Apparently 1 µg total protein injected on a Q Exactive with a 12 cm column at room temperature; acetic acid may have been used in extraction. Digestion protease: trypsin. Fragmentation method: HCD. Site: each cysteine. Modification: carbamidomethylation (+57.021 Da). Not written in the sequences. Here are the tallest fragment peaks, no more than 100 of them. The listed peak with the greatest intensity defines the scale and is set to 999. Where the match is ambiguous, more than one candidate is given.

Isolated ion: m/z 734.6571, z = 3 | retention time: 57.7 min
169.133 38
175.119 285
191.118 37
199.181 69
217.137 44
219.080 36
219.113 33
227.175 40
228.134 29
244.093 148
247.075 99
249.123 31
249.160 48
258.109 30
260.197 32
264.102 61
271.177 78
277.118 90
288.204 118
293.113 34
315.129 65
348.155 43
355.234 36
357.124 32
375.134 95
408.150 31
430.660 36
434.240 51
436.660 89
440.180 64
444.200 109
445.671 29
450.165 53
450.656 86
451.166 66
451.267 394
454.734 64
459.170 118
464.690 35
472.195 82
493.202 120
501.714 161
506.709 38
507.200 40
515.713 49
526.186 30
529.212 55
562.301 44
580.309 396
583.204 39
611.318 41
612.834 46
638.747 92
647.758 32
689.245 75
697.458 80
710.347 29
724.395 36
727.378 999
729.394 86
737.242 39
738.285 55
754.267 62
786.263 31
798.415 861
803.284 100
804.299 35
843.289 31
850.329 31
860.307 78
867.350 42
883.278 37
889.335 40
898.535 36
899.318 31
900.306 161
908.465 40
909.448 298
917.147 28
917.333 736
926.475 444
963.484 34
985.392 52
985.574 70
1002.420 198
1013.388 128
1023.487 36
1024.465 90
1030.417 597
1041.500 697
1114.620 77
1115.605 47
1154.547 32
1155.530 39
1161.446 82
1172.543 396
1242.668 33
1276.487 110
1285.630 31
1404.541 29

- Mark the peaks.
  [(175.119, "y1 +R"), (288.204, "y2 +I"), (451.267, "y3 +Y"), (580.309, "y4 +E"), (727.378, "y5 +F"), (798.415, "y6 +A"), (926.475, "y7 +Q"), (1041.500, "y8 +D"), (1172.543, "y9 +M"), (1285.630, "y10 +L"), (472.195, "b4"), (529.212, "b5 +G"), (689.245, "b6 +C"), (803.284, "b7 +N"), (860.307, "b8 +G"), (430.660, "b8 2+"), (917.333, "b9 +G"), (459.170, "b9 2+"), (1030.417, "b10 +L"), (515.713, "b10 2+"), (1276.487, "b12 +MD"), (638.747, "b12 2+"), (1404.541, "b13 +Q"), (271.177, "y2-NH3"), (434.240, "y3-NH3"), (562.301, "y4-H2O"), (710.347, "y5-NH3"), (908.465, "y7-H2O"), (909.448, "y7-NH3"), (454.734, "y7-H2O 2+"), (1023.487, "y8-H2O"), (1024.465, "y8-NH3"), (786.263, "b7-NH3"), (843.289, "b8-NH3"), (899.318, "b9-H2O"), (900.306, "b9-NH3"), (450.165, "b9-H2O 2+"), (450.656, "b9-NH3 2+"), (1013.388, "b10-NH3"), (506.709, "b10-H2O 2+"), (507.200, "b10-NH3 2+"), (867.350, "b16-H2O 2+"), (444.200, "a4"), (889.335, "a9"), (1002.420, "a10"), (191.118, "AF-CO internal"), (219.080, "MD-CO internal"), (219.113, "AF internal"), (228.134, "GGL internal"), (244.093, "DQ internal"), (247.075, "MD internal"), (249.123, "FE-CO internal"), (277.118, "FE internal"), (293.113, "EY internal"), (315.129, "DQA internal"), (348.155, "AFE internal"), (375.134, "MDQ internal"), (440.180, "FEY internal")]

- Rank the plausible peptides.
  YGNHGCNGGLMDQAFEYIR, probability 99%

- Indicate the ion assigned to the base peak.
  That's y5 at m/z 727.378, in other words the last 5 residues (FEYIR), charge 1+.

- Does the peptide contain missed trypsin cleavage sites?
  Count: 0.

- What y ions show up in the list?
  y1, y2, y3, y4, y5, y6, y7, y8, y9 and y10.

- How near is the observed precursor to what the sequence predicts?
  Taking 734.6546 as the calculated m/z, the error equals +3.5 ppm.